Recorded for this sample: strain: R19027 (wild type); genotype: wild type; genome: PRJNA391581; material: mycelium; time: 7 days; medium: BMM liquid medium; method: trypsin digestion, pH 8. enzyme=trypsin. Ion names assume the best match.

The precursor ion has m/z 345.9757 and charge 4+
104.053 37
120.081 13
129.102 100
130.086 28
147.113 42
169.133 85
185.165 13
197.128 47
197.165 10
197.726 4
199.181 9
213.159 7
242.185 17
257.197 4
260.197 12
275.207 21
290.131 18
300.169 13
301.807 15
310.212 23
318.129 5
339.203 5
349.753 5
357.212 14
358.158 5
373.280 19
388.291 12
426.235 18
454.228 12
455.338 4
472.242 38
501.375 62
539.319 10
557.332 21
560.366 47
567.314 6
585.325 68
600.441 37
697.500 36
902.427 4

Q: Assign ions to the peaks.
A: 129.102 y(1)-H2O; 130.086 y(1)-NH3; 147.113 y(1); 169.133 int. VP-CO; 185.165 int. LV-CO; 197.128 int. VP; 213.159 int. LV; 242.185 int. LK; 257.197 y(2)-H2O; 275.207 y(2); 310.212 int. LVP; 339.203 b(3)-H2O; 357.212 b(3); 358.158 int. EDL; 388.291 y(3); 454.228 b(4)-H2O; 472.242 b(4); 501.375 y(4); 557.332 a(5); 567.314 b(5)-H2O; 585.325 b(5); 600.441 y(5); 697.500 y(6)

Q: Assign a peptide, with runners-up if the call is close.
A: KVEDLVPVILKK (prob. 99%)

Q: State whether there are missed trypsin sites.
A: 2, after K1 and K11.